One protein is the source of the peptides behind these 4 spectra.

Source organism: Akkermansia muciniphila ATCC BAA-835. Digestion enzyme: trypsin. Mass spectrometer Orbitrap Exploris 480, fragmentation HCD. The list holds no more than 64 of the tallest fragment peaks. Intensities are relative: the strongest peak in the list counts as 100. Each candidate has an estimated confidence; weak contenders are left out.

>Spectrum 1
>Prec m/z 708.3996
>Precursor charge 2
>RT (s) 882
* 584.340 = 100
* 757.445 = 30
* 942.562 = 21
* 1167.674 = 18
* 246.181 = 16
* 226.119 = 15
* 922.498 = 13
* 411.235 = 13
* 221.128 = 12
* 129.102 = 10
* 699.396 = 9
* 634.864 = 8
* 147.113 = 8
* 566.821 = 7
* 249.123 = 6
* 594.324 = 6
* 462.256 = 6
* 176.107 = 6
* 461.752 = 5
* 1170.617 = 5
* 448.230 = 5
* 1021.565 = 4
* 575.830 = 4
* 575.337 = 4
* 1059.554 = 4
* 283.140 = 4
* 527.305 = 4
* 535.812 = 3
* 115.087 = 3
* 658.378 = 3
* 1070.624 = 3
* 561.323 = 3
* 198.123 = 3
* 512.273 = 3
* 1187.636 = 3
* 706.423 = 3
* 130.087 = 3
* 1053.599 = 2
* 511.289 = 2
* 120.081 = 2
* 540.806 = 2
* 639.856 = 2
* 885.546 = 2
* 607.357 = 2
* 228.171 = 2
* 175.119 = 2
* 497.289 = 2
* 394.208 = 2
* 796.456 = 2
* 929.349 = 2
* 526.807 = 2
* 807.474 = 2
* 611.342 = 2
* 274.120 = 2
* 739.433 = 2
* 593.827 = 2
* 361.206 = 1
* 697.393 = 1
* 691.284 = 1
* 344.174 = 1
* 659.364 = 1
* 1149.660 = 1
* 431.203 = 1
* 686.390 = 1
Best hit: FTPQGKPVVTDVK (very high, 99%)
Fragment ions: y1 (147.113), y2 (246.181), y3 (361.206), y4 (462.256), y5 (561.323), y7 (757.445), y8 (885.546), y9 (942.562), y10 (1070.624), y10++ (535.812), y11 (1167.674), y11++ (584.340), y12++ (634.864), b2 (249.123), b11 (1170.617), y1-H2O (129.102), y1-NH3 (130.087), y2-H2O (228.171), y7-H2O (739.433), y10-NH3 (1053.599), y10-H2O++ (526.807), y10-NH3++ (527.305), y11-H2O (1149.660), y11-H2O++ (575.337), y11-NH3++ (575.830), a2 (221.128), precursor-H2O++ (699.396), PQ-CO internal (198.123), PQ internal (226.119), PQG internal (283.140), PQGK internal (411.235), PVVTD internal (512.273), PQGKPV internal (607.357), PVVTDV internal (611.342), imm. F (120.081)

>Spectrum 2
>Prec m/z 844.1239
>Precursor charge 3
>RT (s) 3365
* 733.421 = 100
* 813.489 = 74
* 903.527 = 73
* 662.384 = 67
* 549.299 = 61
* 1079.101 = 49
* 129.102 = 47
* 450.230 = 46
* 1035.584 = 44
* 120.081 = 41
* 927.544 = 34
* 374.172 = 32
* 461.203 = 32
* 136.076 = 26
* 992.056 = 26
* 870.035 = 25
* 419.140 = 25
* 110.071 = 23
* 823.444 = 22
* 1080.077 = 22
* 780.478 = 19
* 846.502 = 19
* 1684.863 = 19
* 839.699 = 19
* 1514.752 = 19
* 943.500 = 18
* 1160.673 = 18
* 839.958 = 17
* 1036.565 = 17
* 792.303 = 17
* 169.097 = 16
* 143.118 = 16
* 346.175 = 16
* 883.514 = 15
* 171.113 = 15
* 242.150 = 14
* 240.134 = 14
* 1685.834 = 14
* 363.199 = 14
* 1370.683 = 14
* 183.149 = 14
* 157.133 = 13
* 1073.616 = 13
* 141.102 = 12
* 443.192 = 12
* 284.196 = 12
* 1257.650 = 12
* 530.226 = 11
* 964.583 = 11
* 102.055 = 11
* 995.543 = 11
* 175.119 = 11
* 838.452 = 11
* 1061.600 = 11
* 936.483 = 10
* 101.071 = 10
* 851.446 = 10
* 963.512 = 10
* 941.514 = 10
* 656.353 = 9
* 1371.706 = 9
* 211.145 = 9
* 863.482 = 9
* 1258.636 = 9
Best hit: (pyro)-QYVSSEDIPRVLSGLGIAIVSTSR (very high, 99%)
Fragment ions: y1 (175.119), y3 (363.199), y4 (450.230), y5 (549.299), y6 (662.384), y7 (733.421), y8 (846.502), y9 (903.527), y12 (1160.673), y16++ (813.489), y17++ (870.035), y18++ (927.544), y19++ (992.056), y20++ (1035.584), y21++ (1079.101), b3 (374.172), b4 (461.203), b7 (792.303), b14 (1514.752), b16 (1684.863), b4-H2O (443.192), b5-H2O (530.226), a3 (346.175), precursor-NH3+++ (838.452), GL-CO internal (143.118), GL internal (171.113), IP-CO internal (183.149), IP internal (211.145), GIA internal (242.150), LGI internal (284.196), SSED internal (419.140), imm. Q (101.071), imm. E (102.055), imm. Y (136.076)

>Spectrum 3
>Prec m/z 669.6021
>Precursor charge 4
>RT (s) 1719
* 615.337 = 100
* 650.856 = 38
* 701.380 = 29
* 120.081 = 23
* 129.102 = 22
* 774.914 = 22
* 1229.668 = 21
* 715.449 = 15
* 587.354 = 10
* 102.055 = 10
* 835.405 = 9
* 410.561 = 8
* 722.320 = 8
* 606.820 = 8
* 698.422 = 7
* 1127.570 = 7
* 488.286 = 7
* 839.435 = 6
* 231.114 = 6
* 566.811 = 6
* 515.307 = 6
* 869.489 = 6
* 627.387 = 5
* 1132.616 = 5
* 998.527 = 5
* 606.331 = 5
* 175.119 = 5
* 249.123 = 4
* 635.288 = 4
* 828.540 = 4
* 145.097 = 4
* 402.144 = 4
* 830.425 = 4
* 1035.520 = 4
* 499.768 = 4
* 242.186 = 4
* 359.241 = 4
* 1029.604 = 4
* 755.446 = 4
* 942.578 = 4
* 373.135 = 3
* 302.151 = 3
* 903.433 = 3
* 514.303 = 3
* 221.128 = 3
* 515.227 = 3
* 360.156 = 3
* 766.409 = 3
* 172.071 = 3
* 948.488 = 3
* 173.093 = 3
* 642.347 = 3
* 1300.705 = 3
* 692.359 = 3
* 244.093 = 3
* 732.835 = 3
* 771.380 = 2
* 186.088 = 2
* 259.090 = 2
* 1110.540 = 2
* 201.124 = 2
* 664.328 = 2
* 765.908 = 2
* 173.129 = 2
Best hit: LKNASLAGNEEFTAPCSNIKVEIAR (very high, 98%)
Fragment ions: y1 (175.119), y3 (359.241), y4 (488.286), y5 (587.354), y6 (715.449), y8 (942.578), y9 (1029.604), y9++ (515.307), y10 (1132.616), y10++ (566.811), y11 (1229.668), y11++ (615.337), y11+++ (410.561), y12 (1300.705), y12++ (650.856), y13++ (701.380), y14++ (774.914), y15++ (839.435), b2 (242.186), b5 (514.303), b6 (627.387), b7 (698.422), b8 (755.446), b9 (869.489), b10 (998.527), b10++ (499.768), b11 (1127.570), y11-H2O++ (606.331), y11-NH3++ (606.820), y12-NH3++ (642.347), y14-H2O++ (765.908), y15-H2O++ (830.425), b11-NH3 (1110.540), TA-CO internal (145.097), GN internal (172.071), TA internal (173.093), SL-CO internal (173.129), NA internal (186.088), SL internal (201.124), FT-CO internal (221.128), FT-H2O internal (231.114), NE internal (244.093), FT internal (249.123), NEE internal (373.135), PCSN internal (402.144), PCSNI internal (515.227), imm. E (102.055), imm. F (120.081), y14-H2O++ isotope (766.409)
Looks chimeric with: SSESLLSPEMMK, 2+, precursor 669.82. Ions: y5 (635.288), y6 (722.320), y7 (835.405), y8 (948.488), y9 (1035.520)

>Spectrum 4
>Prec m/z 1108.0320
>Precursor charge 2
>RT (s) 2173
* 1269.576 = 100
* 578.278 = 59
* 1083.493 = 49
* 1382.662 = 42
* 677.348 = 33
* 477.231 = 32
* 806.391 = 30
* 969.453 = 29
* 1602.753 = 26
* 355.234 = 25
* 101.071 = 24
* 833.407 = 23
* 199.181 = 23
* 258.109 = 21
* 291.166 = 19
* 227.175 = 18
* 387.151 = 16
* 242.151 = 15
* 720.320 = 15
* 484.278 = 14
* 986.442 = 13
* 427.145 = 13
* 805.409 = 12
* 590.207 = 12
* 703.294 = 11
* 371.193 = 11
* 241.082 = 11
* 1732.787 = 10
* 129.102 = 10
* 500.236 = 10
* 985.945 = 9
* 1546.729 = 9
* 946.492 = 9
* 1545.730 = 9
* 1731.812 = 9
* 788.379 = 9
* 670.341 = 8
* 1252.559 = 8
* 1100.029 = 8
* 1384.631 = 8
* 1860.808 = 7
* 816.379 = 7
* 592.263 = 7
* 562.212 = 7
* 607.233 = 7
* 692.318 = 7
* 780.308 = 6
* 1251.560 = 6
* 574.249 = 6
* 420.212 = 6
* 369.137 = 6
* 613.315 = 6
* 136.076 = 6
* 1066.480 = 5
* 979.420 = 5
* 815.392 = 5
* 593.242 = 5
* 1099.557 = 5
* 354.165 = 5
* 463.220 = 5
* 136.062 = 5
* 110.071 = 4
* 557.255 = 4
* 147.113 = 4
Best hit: ILQEEGYIWNYEVTGEGSK (very high, 99%)
Fragment ions: y1 (147.113), y3 (291.166), y4 (420.212), y5 (477.231), y6 (578.278), y7 (677.348), y8 (806.391), y9 (969.453), y10 (1083.493), y11 (1269.576), y12 (1382.662), y13 (1545.730), y14 (1602.753), y16 (1860.808), b2 (227.175), b3 (355.234), b4 (484.278), b5 (613.315), b6 (670.341), b7 (833.407), b8 (946.492), y1-H2O (129.102), y8-H2O (788.379), y10-NH3 (1066.480), y11-H2O (1251.560), y11-NH3 (1252.559), y17-H2O++ (985.945), y17-NH3++ (986.442), b7-H2O (815.392), b7-NH3 (816.379), a2 (199.181), a7 (805.409), LQ internal (242.151), QE internal (258.109), LQE internal (371.193), QEE internal (387.151), EGYI internal (463.220), LQEE internal (500.236), imm. Q (101.071), imm. Y (136.076), y13 isotope (1546.729)

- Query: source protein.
  Small ribosomal subunit protein uS8 (rpsH, B2UQM4).

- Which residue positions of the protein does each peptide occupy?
  LKNASLAGNEEFTAPCSNIKVEIAR (15-39), ILQEEGYIWNYEVTGEGSK (40-58), FTPQGKPVVTDVK (67-79), QYVSSEDIPRVLSGLGIAIVSTSR (88-111).

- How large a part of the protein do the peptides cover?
  The protein has 133 residues and they cover 81 of them (61%).